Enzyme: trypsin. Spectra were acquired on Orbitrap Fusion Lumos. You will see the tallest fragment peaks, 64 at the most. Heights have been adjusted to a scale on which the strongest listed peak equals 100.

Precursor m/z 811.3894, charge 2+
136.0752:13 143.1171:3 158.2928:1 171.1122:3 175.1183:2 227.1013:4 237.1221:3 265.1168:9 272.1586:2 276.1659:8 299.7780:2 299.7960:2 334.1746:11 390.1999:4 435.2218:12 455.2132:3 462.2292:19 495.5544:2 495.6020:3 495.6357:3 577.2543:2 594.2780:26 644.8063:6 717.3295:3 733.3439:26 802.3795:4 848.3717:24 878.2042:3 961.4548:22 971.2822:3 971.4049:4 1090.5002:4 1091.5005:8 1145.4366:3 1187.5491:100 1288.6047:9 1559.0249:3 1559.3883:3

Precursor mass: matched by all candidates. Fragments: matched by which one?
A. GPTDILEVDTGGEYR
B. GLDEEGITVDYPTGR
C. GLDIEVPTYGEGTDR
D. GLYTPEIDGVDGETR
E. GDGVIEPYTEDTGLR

Final answer: D, GLYTPEIDGVDGETR.

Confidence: 99%
Peak labels: y(11) 1187.5491, y(7) 733.3439, y(11)++ 594.2780, y(8) 848.3717, y(9) 961.4548, y(4) 462.2292, Y immonium 136.0752, b(4) 435.2218, b(3) 334.1746, YT internal 265.1168, y(12) 1288.6047, y(2) 276.1659, y(12)++ 644.8063, PE internal 227.1013, prec-H2O++ 802.3795, y(10) 1090.5002, b(2) 171.1122, YT-CO internal 237.1221, y(13)-H2O++ 717.3295, PEID internal 455.2132, a(2) 143.1171, y(5) 577.2543, y(1) 175.1183